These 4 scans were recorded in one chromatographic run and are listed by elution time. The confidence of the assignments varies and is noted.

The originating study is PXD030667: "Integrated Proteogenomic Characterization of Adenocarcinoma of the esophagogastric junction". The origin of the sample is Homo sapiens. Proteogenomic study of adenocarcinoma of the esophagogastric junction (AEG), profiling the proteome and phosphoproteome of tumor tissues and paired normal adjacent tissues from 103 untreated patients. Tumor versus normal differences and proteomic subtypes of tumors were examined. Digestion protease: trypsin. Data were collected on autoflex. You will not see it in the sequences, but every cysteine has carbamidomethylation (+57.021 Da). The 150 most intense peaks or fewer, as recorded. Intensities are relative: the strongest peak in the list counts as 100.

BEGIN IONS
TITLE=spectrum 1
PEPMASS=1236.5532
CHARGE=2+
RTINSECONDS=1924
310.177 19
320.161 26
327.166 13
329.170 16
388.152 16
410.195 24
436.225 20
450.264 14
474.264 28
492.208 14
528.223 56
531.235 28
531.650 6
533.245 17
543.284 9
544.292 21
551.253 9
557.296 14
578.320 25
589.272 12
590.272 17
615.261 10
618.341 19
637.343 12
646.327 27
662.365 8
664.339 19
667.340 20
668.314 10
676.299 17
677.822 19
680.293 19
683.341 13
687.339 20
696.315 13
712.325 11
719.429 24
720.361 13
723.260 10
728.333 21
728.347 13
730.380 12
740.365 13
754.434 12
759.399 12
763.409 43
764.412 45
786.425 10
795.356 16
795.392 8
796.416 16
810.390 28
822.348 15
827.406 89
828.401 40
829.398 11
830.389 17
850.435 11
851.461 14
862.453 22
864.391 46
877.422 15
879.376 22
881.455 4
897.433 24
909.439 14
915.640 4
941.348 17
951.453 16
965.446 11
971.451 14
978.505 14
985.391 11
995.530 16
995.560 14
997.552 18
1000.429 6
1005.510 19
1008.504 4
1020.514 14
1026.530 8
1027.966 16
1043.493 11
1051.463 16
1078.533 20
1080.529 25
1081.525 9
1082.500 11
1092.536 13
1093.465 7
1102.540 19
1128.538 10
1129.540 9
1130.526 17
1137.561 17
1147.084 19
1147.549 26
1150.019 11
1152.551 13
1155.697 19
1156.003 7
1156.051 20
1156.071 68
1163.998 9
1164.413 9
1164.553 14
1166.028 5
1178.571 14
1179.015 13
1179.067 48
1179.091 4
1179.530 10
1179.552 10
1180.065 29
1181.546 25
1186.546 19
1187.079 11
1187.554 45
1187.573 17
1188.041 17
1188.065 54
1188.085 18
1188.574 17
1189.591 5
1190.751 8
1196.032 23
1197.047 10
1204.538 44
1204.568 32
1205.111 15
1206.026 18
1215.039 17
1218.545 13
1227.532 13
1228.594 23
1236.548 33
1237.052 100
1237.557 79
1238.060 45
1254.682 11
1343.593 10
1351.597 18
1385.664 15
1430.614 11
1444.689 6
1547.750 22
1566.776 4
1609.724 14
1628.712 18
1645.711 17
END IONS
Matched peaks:
y4 589.27
y5 676.30
y7 864.39
y8 965.45
y12 1343.59
y13 1430.61
y16 1645.71
b5 528.22
b6 615.26
b7 728.33
b8 827.41
b10 971.45
b13 1186.55
y5-H3PO4 578.32
y16-H3PO4 1547.75
y16-NH3 1628.71
y22-H2O^2 1130.53
b6-CH4SO 551.25
b7-CH4SO 664.34
b8-CH4SO 763.41
b9-CH4SO 850.44
precursor-H3PO4^2 1187.57
precursor-H2O^2 1227.53
precursor^2 1236.55
precursor-H3PO4^2+i 1188.09
Assignment: HGSM[+15.9949]VSLVSGASGYSATSTSS[+79.9663]FKK
Match confidence: uncertain, 55%
Not ruled out: HGSM[+15.9949]VSLVSGASGYSATSTS[+79.9663]SFKK - outside chance, 15%; HGSM[+15.9949]VSLVSGASGYS[+79.9663]ATSTSSFKK - outside chance, 5%

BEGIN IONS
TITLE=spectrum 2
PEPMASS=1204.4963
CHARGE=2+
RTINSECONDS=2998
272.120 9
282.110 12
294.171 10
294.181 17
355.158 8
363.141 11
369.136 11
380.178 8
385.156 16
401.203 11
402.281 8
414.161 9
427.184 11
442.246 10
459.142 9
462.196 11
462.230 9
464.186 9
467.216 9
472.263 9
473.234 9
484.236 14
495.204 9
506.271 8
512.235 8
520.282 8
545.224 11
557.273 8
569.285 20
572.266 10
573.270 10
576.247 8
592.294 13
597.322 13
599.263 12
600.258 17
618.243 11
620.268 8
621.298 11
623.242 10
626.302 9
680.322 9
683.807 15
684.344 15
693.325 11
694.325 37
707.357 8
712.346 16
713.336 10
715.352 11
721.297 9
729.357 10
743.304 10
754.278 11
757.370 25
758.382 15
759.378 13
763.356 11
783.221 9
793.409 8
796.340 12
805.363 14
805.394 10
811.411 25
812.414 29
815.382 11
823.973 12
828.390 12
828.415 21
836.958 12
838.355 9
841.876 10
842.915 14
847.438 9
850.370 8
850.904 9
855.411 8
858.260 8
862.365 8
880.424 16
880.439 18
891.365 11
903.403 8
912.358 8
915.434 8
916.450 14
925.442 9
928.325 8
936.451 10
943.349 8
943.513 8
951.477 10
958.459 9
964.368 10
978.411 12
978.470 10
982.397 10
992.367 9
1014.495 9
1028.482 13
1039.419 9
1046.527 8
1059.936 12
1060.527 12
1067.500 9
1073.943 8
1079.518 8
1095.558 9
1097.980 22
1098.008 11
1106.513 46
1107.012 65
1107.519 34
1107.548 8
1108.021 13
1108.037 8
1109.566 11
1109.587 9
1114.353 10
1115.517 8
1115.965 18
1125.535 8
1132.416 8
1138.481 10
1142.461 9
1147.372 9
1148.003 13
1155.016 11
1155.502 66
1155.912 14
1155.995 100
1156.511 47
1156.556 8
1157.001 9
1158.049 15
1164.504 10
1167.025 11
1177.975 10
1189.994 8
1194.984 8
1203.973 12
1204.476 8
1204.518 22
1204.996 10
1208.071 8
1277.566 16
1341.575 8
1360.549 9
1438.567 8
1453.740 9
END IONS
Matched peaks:
y2 294.18
y5 569.29
y7 757.37
y8 828.42
y9 915.43
b5 512.24
b6 599.26
b7 712.35
b8 811.41
b9 978.41
b7-H2O 694.33
b8-H2O 793.41
b9-H3PO4 880.44
a5 484.24
precursor-H3PO4^2 1155.50
precursor-H3PO4^2+i 1156.00
Assignment: HGSMVSLVS[+79.9663]GAS[+79.9663]GYSATSTSSFK
Match confidence: uncertain, 50%
Not ruled out: HGSMVSLVS[+79.9663]GASGYS[+79.9663]ATSTSSFK - outside chance, 25%; HGSMVSLVS[+79.9663]GASGY[+79.9663]SATSTSSFK - outside chance, 10%

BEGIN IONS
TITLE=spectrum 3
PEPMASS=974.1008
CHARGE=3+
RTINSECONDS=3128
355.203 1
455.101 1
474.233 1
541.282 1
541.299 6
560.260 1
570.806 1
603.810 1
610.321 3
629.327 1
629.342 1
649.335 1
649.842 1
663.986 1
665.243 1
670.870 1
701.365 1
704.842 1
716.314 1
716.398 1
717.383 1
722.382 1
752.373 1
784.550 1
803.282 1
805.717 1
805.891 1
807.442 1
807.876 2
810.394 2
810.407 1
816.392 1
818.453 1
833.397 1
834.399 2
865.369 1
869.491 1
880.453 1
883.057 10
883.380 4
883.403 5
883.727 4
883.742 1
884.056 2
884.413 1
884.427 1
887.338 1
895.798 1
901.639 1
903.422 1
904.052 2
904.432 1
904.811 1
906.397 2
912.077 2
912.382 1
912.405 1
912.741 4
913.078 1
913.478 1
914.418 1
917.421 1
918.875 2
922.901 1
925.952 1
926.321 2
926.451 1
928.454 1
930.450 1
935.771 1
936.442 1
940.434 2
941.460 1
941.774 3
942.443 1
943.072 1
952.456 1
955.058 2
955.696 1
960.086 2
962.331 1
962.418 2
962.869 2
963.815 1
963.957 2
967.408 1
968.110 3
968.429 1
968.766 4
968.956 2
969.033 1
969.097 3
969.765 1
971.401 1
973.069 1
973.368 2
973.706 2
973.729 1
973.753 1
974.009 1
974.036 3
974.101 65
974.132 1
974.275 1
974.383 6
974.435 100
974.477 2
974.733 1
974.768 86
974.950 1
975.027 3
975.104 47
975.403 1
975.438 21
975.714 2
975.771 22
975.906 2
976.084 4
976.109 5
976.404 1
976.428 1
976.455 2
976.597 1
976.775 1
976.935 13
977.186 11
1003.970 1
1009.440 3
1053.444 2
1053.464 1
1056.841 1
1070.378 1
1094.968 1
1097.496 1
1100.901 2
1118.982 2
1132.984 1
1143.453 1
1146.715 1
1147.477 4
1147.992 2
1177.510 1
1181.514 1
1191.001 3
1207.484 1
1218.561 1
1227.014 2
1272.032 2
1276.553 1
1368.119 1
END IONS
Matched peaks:
y18^2 925.95
y19^2 1009.44
y26^3 883.06
y27^3 912.08
b6 541.30
b9 816.39
b10 903.42
y18-NH3^2 917.42
y20-H3PO4^2 1003.97
y23-H2O^2 1181.51
b7-H2O 610.32
precursor-H3PO4^3 941.46
precursor-H2O^3 968.11
precursor-NH3^3 968.43
precursor^3 974.10
b10+i 904.43
y27^3+i 912.41
y27^3+2i 912.74
y27^3+3i 913.08
y18^2+i 926.45
precursor-NH3^3+i 968.77
precursor-NH3^3+2i 969.10
Assignment: VSSPVASGMSS[+79.9663]PSGGSTVSFSHTLPDFSK
Match confidence: outside chance, 30%
Not ruled out: VSSPVASGMSSPSGGSTVSFS[+79.9663]HTLPDFSK - outside chance, 10%; VSSPVASGMSSPSGGSTVS[+79.9663]FSHTLPDFSK - outside chance, 5%; VSSPVASGMSSPSGGSTVSFSHT[+79.9663]LPDFSK - outside chance, 5%

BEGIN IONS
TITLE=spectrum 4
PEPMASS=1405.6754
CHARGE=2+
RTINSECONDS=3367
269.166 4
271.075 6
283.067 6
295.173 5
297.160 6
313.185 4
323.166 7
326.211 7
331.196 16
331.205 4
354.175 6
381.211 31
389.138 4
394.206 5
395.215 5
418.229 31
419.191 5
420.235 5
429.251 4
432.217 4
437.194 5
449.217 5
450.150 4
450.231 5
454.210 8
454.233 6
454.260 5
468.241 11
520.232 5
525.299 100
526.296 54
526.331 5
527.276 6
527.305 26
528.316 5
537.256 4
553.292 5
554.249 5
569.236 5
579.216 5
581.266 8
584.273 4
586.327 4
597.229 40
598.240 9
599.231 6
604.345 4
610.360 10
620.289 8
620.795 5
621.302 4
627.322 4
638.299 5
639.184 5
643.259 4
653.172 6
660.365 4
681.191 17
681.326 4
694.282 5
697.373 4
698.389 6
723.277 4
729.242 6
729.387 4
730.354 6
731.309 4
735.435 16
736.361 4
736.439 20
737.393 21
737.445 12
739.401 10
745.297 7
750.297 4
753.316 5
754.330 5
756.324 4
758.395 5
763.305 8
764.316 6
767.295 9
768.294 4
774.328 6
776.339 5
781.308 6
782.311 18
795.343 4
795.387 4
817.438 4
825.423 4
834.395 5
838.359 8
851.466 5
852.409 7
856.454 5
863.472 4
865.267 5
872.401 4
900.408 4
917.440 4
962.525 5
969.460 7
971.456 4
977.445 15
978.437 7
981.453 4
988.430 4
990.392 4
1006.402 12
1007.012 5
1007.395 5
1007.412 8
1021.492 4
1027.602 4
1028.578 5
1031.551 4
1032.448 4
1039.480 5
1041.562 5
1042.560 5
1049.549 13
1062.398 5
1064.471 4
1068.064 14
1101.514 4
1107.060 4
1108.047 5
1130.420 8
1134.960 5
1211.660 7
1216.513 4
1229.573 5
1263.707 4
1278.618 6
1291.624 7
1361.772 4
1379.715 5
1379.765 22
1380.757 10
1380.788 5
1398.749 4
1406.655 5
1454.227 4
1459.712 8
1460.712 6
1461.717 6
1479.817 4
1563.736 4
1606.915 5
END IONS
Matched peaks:
y3 331.20
y4 418.23
y9 817.44
y13 1211.66
y15 1379.77
y19^2 917.44
b5 597.23
b6 694.28
b7 781.31
b9 977.45
b10 1064.47
y3-H2O 313.19
y21-NH3^2 1007.01
b5-H2O 579.22
b7-H2O 763.31
a5 569.24
a7 753.32
y15+i 1380.76
Assignment: [-17.0265]-QPSWDPSPVSST[+79.9663]VPAPSPLSAAAVSPSK
Match confidence: outside chance, 25%
Not ruled out: [-17.0265]-QPSWDPSPVSSTVPAPS[+79.9663]PLSAAAVSPSK - outside chance, 25%; [-17.0265]-QPSWDPSPVSS[+79.9663]TVPAPSPLSAAAVSPSK - outside chance, 20%; [-17.0265]-QPSWDPSPVS[+79.9663]STVPAPSPLSAAAVSPSK - outside chance, 15%
Protein match: Reticulon-4 (RTN4, Q9NQC3) | Taxon: Homo sapiens